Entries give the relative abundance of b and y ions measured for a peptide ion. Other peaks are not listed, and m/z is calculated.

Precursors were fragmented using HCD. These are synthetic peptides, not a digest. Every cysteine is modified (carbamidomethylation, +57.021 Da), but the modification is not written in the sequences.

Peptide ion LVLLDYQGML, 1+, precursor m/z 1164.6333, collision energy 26
326.244(97) b(3),
448.222(33) y(4),
554.355(71) b(5),
611.286(49) y(5),
717.418(77) b(6),
845.477(77) b(7),
902.498(100) b(8),
952.481(64) y(8),
1033.539(86) b(9)

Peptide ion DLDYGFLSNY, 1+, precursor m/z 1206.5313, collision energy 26
229.118(3) b(2),
296.124(9) y(2),
344.145(13) b(3),
383.156(10) y(3),
496.240(13) y(4),
507.209(7) b(4),
564.230(26) b(5),
643.309(11) y(5),
700.330(10) y(6),
711.298(100) b(6),
824.383(64) b(7),
863.393(11) y(7),
911.415(27) b(8),
978.420(3) y(8),
1025.457(5) b(9)

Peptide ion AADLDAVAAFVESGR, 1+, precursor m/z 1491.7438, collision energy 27
175.119(4) y(1),
232.140(3) y(2),
319.172(21) y(3),
656.325(3) b(7),
727.362(4) b(8),
798.399(7) b(9),
935.495(4) y(9),
945.468(8) b(10),
1006.532(100) y(10),
1044.536(4) b(11),
1121.559(4) y(11),
1234.643(68) y(12),
1349.670(6) y(13)

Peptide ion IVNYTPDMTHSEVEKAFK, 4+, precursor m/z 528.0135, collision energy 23
147.113(3) y(1),
213.160(34) b(2),
327.203(6) b(3),
436.220(2) y(11)+++,
490.266(2) b(4),
506.913(27) y(13)+++,
537.783(1) y(9)++,
540.596(15) y(14)+++,
588.306(2) y(10)++,
591.314(2) b(5),
594.950(6) y(15)+++,
632.965(43) y(16)+++,
653.827(4) y(11)++,
665.988(12) y(17)+++,
711.340(4) y(12)++,
759.867(100) y(13)++,
810.390(62) y(14)++,
891.922(10) y(15)++,
948.943(1) y(16)++

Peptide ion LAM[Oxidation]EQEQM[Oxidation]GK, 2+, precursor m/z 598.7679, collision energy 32
147.113(62) y(1),
185.128(50) b(2),
204.134(23) y(2),
332.164(23) b(3),
351.170(22) y(3),
461.206(20) b(4),
479.228(24) y(4),
506.707(55) y(8)++,
542.226(57) y(9)++,
608.271(30) y(5),
736.329(28) y(6),
865.372(100) y(7),
1012.407(23) y(8),
1083.445(27) y(9)

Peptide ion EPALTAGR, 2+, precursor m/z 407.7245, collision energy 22
175.119(1) y(1),
202.616(1) y(4)++,
227.103(1) b(2),
232.140(11) y(2),
259.158(4) y(5)++,
294.677(5) y(6)++,
298.140(1) b(3),
303.178(34) y(3),
343.203(7) y(7)++,
404.225(100) y(4),
411.224(1) b(4),
517.309(14) y(5),
588.346(28) y(6)

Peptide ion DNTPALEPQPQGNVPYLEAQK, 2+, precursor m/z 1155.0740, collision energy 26
147.113(3) y(1),
230.077(7) b(2),
275.171(7) y(2),
331.125(13) b(3),
346.208(24) y(3),
428.178(1) b(4),
475.251(21) y(4),
499.215(15) b(5),
588.335(12) y(5),
612.299(19) b(6),
672.351(17) y(12)++,
736.381(1) y(13)++,
741.341(58) b(7),
751.398(3) y(6),
784.907(41) y(14)++,
838.394(1) b(8),
848.451(97) y(7),
905.970(3) y(16)++,
947.520(8) y(8),
966.453(14) b(9),
990.015(55) y(18)++,
1040.539(8) y(19)++,
1061.563(3) y(9),
1063.505(1) b(10),
1118.584(13) y(10),
1191.564(2) b(11),
1246.643(2) y(11),
1248.585(1) b(12),
1343.695(55) y(12),
1362.628(1) b(13),
1461.697(10) b(14),
1471.754(2) y(13),
1568.807(100) y(14),
1697.849(15) y(15),
1721.813(1) b(16),
1810.933(3) y(16),
1834.897(1) b(17),
1881.970(1) y(17),
1979.023(1) y(18)

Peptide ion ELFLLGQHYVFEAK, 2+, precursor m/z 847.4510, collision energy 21
147.113(17) y(1),
218.150(32) y(2),
243.134(13) b(2),
347.193(9) y(3),
390.202(43) b(3),
447.229(5) y(7)++,
494.261(25) y(4),
503.286(35) b(4),
539.769(5) y(9)++,
593.329(7) y(5),
596.311(14) y(10)++,
616.370(23) b(5),
726.388(45) y(12)++,
756.393(13) y(6),
782.930(11) y(13)++,
801.451(6) b(7),
893.452(26) y(7),
938.509(7) b(8),
1021.510(12) y(8),
1078.532(100) y(9),
1101.573(5) b(9),
1191.616(35) y(10),
1200.641(23) b(10),
1304.700(18) y(11),
1347.710(9) b(11),
1451.768(6) y(12),
1476.752(25) b(12),
1547.789(11) b(13)

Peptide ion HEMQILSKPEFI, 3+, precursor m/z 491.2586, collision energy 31
132.102(33) y(1),
263.608(7) b(4)++,
267.109(38) b(2),
279.170(18) y(2),
317.184(3) y(5)++,
398.149(25) b(3),
408.213(1) y(3),
420.208(1) b(7)++,
484.255(2) b(8)++,
505.266(58) y(4),
526.208(100) b(4),
532.781(1) b(9)++,
597.303(5) b(10)++,
633.361(10) y(5),
639.292(65) b(5),
670.837(3) b(11)++,
720.393(50) y(6),
752.376(19) b(6),
833.477(21) y(7),
839.408(7) b(7),
946.561(2) y(8),
967.503(2) b(8)